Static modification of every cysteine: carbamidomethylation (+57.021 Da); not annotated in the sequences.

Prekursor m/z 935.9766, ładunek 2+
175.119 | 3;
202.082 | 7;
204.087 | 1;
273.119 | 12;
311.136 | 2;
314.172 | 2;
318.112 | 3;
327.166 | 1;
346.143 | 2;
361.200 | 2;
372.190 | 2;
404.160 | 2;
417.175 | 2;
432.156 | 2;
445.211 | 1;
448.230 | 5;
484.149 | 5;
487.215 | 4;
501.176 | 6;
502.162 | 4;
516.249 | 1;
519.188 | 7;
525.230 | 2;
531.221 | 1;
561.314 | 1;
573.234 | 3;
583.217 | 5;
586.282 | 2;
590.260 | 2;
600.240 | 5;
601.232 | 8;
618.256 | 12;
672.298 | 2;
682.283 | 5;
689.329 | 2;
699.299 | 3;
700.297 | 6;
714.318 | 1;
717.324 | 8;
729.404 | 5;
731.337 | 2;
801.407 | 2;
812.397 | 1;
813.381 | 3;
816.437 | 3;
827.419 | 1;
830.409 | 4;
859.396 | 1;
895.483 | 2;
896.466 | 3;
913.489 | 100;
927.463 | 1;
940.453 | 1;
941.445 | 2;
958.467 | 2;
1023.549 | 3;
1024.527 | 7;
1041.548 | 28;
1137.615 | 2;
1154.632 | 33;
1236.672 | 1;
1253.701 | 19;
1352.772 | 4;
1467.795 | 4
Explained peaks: y1 +R 175.119, y2 +W 361.200, y3 +S 448.230, y4 +L 561.314, y6 +PA 729.404, y7 +S 816.437, y8 +P 913.489, y9 +Q 1041.548, y10 +L 1154.632, y11 +V 1253.701, y12 +V 1352.772, y13 +D 1467.795, b2 +SN 202.082, b3 +A 273.119, b4 +M 404.160, b5 +D 519.188, b6 +V 618.256, b7 +V 717.324, b8 +L 830.409, b9 +Q 958.467, y8-H2O 895.483, y8-NH3 896.466, y9-NH3 1024.527, y10-NH3 1137.615, y11-NH3 1236.672, b5-H2O 501.176, b5-NH3 502.162, b6-H2O 600.240, b6-NH3 601.232, b7-NH3 700.297, b8-H2O 812.397, b8-NH3 813.381, b9-H2O 940.453, b9-NH3 941.445, a6 590.260, a7 689.329, precursor-NH3++ 927.463, internal DVV 314.172, internal AMD 318.112, internal MDV 346.143, internal NAMD 432.156, internal MDVV 445.211
Best candidate: SNAMDVVLQPSPALSWR
Probability: 0.99
Modifications: none
Elemental formula: C82H131N23O25S
Calculated monoisotopic mass: 1869.9407 Da
Mass error: -1.1 ppm
Intensity explained: 87%
Order taken from the database: S1-N2, P12-A13

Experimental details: In terms of species, the sample is from Homo sapiens. Dissociation method: HCD.